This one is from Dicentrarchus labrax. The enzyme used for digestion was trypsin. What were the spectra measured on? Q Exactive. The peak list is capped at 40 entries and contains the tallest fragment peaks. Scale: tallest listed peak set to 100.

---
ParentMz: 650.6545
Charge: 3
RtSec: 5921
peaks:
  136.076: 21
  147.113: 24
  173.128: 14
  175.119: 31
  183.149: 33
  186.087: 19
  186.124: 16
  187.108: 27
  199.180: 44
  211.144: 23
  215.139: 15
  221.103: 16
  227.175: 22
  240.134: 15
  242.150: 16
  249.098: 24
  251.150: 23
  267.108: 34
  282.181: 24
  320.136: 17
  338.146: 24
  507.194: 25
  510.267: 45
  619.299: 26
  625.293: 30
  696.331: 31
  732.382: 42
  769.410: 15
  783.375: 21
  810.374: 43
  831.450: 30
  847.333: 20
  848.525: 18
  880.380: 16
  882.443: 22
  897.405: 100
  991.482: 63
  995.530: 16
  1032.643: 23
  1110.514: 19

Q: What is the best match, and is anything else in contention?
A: VSDPIASVANVSNADFSTR
Certainty: 99%
Other candidates: none close

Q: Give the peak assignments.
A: 175.119 y1, 510.267 y4, 625.293 y5, 696.331 y6, 810.374 y7, 897.405 y8, 1110.514 y10, 187.108 b2, 769.410 b8, 880.380 y8-17, 282.181 internal-PIA